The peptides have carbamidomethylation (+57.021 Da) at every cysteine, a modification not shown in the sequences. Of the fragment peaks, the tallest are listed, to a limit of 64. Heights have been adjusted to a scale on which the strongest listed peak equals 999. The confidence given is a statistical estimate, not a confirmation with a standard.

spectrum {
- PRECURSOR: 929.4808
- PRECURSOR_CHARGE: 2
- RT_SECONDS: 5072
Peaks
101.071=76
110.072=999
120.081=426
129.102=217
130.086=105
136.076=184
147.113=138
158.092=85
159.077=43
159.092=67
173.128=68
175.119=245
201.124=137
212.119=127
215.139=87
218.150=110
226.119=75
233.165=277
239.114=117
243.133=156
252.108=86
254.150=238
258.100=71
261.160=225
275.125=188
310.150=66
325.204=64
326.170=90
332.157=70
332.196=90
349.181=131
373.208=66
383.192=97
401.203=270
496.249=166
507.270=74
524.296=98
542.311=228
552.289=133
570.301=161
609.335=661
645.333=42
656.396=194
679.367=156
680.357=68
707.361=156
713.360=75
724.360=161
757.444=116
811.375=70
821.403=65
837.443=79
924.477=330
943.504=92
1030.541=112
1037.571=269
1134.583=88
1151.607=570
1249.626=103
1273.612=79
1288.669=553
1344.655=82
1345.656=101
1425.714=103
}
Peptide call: FLATHHNLSLDIFSSR
How sure: 0.99
Elemental formula: C84H128N24O24
Calculated mass: 1856.9533 Da
Precursor error: -3.4 ppm
Matched intensity: 68%
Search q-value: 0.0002
Neutral mass: 1856.947 Da
Assigned peaks:
110.072: immonium H
609.335: y5
1151.607: y10
1288.669: y11
120.081: immonium F
924.477: y8
233.165: a2
1037.571: y9
175.119: y1
542.311: a5
261.160: b2
275.125: internal HH
496.249: y4
570.301: b5
724.360: y6
707.361: b6
679.367: a6
201.124: internal LS
552.289: b5-H2O
349.181: y3
239.114: internal TH
1249.626: b11
1425.714: y12
332.196: b3
1134.583: y10-NH3
252.108: internal HN
158.092: y1-NH3
837.443: y7
713.360: y12^2
332.157: y3-NH3
173.128: internal LS-CO
310.150: internal ATH
821.403: b7

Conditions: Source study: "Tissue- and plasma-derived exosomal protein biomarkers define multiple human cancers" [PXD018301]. Species listed for the study: Homo sapiens and Mus musculus. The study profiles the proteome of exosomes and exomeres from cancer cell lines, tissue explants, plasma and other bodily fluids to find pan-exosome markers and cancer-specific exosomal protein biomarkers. Sample conditions: strain: Pan02 (pancreatic cancer cell line); material: exosomes from cell culture supernatant; extract: sequential ultracentrifugation, tryptic digest. Digest: trypsin. Precursors were fragmented using HCD.